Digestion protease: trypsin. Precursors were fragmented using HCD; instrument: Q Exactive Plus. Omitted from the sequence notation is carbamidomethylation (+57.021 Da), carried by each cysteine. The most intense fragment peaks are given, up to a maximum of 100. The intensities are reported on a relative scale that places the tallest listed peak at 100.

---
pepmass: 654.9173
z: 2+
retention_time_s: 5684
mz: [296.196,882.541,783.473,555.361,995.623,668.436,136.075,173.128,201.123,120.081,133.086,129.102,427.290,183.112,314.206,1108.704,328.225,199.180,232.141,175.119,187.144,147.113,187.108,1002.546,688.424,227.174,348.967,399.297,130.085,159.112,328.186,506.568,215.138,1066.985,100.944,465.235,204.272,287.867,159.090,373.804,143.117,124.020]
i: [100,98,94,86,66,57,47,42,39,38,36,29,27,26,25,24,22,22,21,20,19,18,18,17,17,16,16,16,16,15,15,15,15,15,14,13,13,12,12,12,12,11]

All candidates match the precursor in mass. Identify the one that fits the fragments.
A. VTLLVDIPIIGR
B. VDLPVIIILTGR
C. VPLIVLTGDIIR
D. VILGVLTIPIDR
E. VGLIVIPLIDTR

Final answer: A, VTLLVDIPIIGR.

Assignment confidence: firm, 99%
Peak assignments: 173.13 a2, 175.12 y1, 183.11 b2-H2O, 187.14 internal TL-CO, 199.18 internal LL-CO, 201.12 b2, 215.14 internal TL, 227.17 internal LL, 232.14 y2, 296.20 b3-H2O, 314.21 b3, 328.19 internal LVD, 328.23 internal TLL, 399.30 a4, 427.29 b4, 555.36 y5, 668.44 y6, 783.47 y7, 882.54 y8, 995.62 y9, 1108.70 y10